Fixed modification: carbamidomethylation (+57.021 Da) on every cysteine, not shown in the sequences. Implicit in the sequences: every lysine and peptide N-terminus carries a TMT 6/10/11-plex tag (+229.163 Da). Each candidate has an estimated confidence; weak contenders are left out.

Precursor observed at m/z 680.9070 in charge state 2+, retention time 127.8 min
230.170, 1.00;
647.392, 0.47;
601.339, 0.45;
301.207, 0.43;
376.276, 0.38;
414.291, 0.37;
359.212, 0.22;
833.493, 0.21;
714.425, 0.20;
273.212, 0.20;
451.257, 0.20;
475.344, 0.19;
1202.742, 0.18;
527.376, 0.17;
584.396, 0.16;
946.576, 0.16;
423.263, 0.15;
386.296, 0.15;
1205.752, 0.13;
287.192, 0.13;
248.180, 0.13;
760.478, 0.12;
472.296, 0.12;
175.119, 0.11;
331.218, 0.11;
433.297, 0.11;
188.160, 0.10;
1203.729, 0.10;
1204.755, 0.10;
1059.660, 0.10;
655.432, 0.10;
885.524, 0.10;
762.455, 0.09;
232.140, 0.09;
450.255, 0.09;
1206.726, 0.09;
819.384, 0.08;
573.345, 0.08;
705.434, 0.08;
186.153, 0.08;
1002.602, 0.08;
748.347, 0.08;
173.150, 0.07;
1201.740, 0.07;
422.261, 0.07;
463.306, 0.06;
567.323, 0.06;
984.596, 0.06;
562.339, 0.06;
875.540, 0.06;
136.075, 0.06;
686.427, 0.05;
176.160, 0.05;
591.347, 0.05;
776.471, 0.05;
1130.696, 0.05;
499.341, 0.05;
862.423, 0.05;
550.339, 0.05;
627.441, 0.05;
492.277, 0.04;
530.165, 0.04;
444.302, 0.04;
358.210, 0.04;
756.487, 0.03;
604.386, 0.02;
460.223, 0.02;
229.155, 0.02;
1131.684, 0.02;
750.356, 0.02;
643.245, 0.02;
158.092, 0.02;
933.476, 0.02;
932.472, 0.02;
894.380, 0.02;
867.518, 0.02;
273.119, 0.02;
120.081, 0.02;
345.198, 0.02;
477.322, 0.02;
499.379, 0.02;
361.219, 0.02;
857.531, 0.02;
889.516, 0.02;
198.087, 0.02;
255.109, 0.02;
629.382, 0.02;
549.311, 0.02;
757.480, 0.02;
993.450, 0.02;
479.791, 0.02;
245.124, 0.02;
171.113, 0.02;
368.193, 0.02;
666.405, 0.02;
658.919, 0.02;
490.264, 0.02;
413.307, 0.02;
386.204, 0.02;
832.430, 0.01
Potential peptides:
1) ELELPSSK 99%
PTMs: only the fixed ones | Molecular formula: C55[13C]8H107N11[15N]2O19 | Monoisotopic mass: 1359.8015 Da | Intensity explained: 37% | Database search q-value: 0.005 | Protein: Supervillin (SVIL, O95425) | Organism: Homo sapiens
Assignments:
  230.170 intact tag
  331.218 a1+
  359.212 b1+
  376.276 y1+
  444.302 a2+
  463.306 y2+
  472.296 b2+
  550.339 y3+
  573.345 a3+
  601.339 b3+
  629.382 y4-H2O+
  647.392 y4+
  686.427 a4+
  714.425 b4+
  760.478 y5+
  889.516 y6+
  984.596 y7-H2O+
  1002.602 y7+
Likely interfering peptide: AILGATEVK/2 at m/z 680.43, with b2+ 414.291, y2+ 475.344, b3+ 527.376, b4+ 584.396, y3+ 604.386, b5+ 655.432, y4+ 705.434, y5+ 776.471, y6+ 833.493, b7+ 885.524, y7+ 946.576, y8+ 1059.660

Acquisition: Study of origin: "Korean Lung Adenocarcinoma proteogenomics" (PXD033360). The sample was taken from Homo sapiens. Experimental condition: material: lung tissue; clinical group: never-smoker lung adenocarcinoma without EGFR or ALK alteration; extract: tryptic peptides, high-pH reversed-phase fraction, global proteome; fraction: 10. The proteins had been digested by trypsin. Acquisition details: instrument Q Exactive, fragmentation HCD.